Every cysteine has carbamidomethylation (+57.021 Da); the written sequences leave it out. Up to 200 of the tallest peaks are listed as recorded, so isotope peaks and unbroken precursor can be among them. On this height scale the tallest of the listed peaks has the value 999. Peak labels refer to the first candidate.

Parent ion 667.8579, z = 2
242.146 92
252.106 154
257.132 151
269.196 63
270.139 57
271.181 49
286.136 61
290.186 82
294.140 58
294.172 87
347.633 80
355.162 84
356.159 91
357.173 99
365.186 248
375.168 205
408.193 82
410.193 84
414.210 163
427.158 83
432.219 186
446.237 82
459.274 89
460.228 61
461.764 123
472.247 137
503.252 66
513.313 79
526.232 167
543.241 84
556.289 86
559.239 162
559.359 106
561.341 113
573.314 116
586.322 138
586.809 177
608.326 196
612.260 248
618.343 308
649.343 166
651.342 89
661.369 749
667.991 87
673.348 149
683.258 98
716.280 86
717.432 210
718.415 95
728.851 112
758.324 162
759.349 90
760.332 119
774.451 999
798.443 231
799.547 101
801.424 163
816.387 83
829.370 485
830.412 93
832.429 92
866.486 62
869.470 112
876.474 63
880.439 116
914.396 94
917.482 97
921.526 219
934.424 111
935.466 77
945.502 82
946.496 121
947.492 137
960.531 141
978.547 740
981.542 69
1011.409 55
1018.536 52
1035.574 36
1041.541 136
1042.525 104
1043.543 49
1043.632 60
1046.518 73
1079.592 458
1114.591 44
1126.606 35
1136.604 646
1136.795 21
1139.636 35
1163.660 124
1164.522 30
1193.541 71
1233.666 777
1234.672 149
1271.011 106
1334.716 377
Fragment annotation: 661.37 (y5), 774.45 (y6 +L), 921.53 (y7 +F), 978.55 (y8 +G), 1079.59 (y9 +T), 1136.60 (y10 +G), 1233.67 (y11 +P), 357.17 (b4), 934.42 (b9), 271.18 (y2-NH3), 513.31 (y4-NH3), 960.53 (y8-H2O), 608.33 (y11-H2O++), 1334.72 (prec), 1234.67 (y11 13C)
Peptide call: TPGTGFLMELLR
Confidence: 99%
Error: -3.9 ppm
Bond coverage: 8 of 11
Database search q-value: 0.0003
From protein: long-chain-fatty-acid--CoA ligase (Acsbg3, Q08EE8)
Location: 334-345
Taxon: Mus musculus
Order not fixed by the main ion series: M8-E9, L10-R12

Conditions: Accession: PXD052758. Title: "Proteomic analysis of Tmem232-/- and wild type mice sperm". Sample from Mus musculus. The sample: material: sperm from caudal epididymis; time: 8 weeks old; multiplexed genotypes: Tmem232 knockout and wild type. The digestion used trypsin. Data acquired on timsTOF Pro. These are deconvoluted peaks, so an ion of higher charge, the precursor included, can appear at its 1+ m/z.